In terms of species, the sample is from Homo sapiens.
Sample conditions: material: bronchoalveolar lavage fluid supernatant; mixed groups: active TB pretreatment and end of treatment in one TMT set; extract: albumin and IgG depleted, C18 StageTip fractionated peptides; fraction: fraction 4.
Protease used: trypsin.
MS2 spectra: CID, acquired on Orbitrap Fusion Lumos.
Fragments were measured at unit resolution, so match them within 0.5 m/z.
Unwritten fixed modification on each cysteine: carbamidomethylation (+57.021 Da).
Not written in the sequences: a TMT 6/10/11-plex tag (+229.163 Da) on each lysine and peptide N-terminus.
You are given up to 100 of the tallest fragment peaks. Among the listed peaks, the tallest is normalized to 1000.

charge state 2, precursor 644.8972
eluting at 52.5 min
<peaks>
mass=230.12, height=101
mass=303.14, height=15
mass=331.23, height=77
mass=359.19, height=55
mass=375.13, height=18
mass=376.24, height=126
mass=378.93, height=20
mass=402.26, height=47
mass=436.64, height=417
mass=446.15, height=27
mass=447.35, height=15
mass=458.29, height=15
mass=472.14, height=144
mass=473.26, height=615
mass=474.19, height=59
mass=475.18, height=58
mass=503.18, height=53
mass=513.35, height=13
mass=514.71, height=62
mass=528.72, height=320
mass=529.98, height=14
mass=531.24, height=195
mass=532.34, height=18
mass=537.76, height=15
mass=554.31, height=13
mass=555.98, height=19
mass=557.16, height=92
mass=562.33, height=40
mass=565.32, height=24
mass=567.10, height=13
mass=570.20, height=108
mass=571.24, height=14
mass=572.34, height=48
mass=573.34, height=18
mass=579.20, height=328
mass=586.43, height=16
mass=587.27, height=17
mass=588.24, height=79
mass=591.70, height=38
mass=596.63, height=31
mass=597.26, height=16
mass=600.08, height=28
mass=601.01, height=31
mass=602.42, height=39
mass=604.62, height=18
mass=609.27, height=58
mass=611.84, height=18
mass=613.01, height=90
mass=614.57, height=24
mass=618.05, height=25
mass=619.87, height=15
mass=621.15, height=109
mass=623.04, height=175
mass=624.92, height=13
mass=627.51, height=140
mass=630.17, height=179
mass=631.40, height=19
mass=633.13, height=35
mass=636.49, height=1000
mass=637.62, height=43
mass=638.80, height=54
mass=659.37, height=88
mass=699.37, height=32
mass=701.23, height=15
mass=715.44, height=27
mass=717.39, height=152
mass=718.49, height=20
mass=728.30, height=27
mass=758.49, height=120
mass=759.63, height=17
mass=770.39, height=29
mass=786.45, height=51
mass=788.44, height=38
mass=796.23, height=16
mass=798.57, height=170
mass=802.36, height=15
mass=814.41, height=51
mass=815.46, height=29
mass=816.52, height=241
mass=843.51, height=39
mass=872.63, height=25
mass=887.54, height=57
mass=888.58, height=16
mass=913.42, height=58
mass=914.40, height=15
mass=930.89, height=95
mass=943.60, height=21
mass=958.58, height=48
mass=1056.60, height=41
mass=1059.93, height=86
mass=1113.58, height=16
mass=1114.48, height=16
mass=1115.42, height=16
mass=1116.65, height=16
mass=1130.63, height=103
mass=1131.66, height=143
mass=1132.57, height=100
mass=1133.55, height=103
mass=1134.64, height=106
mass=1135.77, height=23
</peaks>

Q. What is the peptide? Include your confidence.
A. TAEVSVPK
Certainty: 99%

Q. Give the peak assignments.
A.
376.24  y1
473.26  y2
572.34  y3
659.37  y4
758.49  y5
887.54  y6
958.58  y7
331.23  b1
402.26  b2
531.24  b3
717.39  b5
816.52  b6
913.42  b7
359.19  y1-NH3
699.37  b5-H2O
503.18  a3
788.44  a6
474.19  y2 iso1
532.34  b3 iso1
573.34  y3 iso1
718.49  b5 iso1
759.63  y5 iso1
888.58  y6 iso1
914.40  b7 iso1

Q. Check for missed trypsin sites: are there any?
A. None were missed.

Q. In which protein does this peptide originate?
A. Leukotriene A-4 hydrolase (LTA4H, P09960), residues 158 to 165.

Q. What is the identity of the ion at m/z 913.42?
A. m/z 913.42: b7, the first 7 residues (TAEVSVP), charge 1+.